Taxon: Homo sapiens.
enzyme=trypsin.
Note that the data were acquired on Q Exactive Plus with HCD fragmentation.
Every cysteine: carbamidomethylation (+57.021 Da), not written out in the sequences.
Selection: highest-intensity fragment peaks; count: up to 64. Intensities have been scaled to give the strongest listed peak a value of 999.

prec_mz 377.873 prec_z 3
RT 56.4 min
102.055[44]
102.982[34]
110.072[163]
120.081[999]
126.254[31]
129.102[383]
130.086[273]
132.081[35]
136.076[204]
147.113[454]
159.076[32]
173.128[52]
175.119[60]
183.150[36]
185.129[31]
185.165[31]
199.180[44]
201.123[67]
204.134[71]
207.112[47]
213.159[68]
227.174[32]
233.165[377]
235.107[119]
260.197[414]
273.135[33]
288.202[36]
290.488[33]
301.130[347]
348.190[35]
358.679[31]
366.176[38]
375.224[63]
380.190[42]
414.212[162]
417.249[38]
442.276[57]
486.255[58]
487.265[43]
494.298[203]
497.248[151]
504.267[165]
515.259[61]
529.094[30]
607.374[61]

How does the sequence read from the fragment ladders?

For the precursor at m/z 377.873 in charge state 3+, the neutral mass is 1130.597 Da.

Reading the y ions from the C-terminus, with water plus a proton (19.018) as the start:
y1 147.113: +128.095 = K
y2 260.197: +113.084 = L/I
y3 375.224: +115.027 = D
y4 504.267: +129.043 = E
The last y ion falls 627.34 short of MH+, which corresponds to a gap, left open

b series, N-terminal residue first, counted from a proton (1.007):
b2 301.130: +300.123 = a gap, perhaps H + Y, or N + W
b3 414.212: +113.082 = L/I
b4 515.259: +101.047 = T

Across the two ladders, b 515.259 to the complement of y 504.267: 113.09 = L/I

That gives [300.123]LTLEDLK; these steps do not settle the rest. I and L are not distinguished.

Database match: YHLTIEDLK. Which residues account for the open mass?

Gap 300.123 -> YH (300.122)
Whole peptide: calculated 1130.597 Da, measured 1130.597.

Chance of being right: 99%
Matched peaks:
mz,ion
147.11,y1
260.20,y2
129.10,y1-H2O
301.13,b2
130.09,y1-NH3
136.08,imm(Y)
504.27,y4
110.07,imm(H)
414.21,b3
497.25,b4-H2O
375.22,y3
515.26,b4
486.26,y4-H2O
102.06,imm(E)
487.27,a4
273.14,a2